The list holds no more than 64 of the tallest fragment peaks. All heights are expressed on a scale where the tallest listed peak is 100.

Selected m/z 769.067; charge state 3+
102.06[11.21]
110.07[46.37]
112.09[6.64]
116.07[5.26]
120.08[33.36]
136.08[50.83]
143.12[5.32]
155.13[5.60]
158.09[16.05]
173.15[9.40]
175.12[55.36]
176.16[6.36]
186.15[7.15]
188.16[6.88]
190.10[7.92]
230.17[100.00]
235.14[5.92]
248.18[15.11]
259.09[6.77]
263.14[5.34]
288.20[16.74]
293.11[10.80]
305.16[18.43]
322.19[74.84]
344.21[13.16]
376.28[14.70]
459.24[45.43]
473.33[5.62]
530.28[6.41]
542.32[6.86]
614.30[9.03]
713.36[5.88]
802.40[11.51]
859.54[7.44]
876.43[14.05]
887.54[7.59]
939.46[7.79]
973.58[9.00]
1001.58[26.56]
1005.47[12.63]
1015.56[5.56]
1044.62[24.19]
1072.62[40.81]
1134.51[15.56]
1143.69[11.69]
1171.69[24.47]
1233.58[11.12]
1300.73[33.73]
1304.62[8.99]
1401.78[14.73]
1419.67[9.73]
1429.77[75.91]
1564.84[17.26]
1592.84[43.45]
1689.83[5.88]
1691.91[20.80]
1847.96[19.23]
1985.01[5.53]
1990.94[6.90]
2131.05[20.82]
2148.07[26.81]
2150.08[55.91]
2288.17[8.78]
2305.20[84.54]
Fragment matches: 102.06 -> imm(E), 112.09 -> imm(R-NH3), 120.08 -> imm(F), 136.08 -> imm(Y), 158.09 -> y1-NH3, 175.12 -> y1, 230.17 -> tag ion, 235.14 -> internal YV-CO, 259.09 -> internal EE, 263.14 -> internal YV, 293.11 -> internal EY, 305.16 -> y2-NH3, 322.19 -> y2, 344.21 -> b1, 459.24 -> b2, 530.28 -> b3, 614.30 -> y4, 713.36 -> y5, 859.54 -> a4, 876.43 -> y6, 887.54 -> b4, 973.58 -> a5, 1001.58 -> b5, 1005.47 -> y7, 1044.62 -> a6, 1072.62 -> b6, 1134.51 -> y8, 1143.69 -> a7, 1171.69 -> b7, 1233.58 -> y9, 1300.73 -> b8, 1304.62 -> y10, 1401.78 -> a9, 1429.77 -> b9, 1564.84 -> a10, 1592.84 -> b10, 1691.91 -> b11, 2305.20 -> parent
Sequences that fit: {"[TMT6plex]-NDAK[TMT6plex]NAVEEYVYEFR": "99%"}
Formula: C98[13C]8H159N23[15N]2O32 | Bonds covered: 13 of 14 | Organism: Homo sapiens

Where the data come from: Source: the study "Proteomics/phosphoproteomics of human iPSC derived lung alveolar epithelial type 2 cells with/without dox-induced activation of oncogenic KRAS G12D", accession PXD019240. Sampled organism(s): Homo sapiens. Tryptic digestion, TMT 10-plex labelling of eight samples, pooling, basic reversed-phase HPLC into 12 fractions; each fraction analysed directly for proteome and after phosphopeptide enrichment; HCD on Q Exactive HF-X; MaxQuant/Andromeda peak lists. Conditions of this sample: strain: iPSC line with NKX2-1 GFP and SFTPC tdTomato reporters; material: iPSC-derived alveolar epithelial type 2 cells; genotype: doxycycline-inducible KRAS G12D in AAVS1; extract: whole proteome; tmt mix: doxycycline vs vehicle. The enzyme used for digestion was trypsin. Spectrometer: Q Exactive HF-X. Note that fragments of known charge are reported as if singly charged.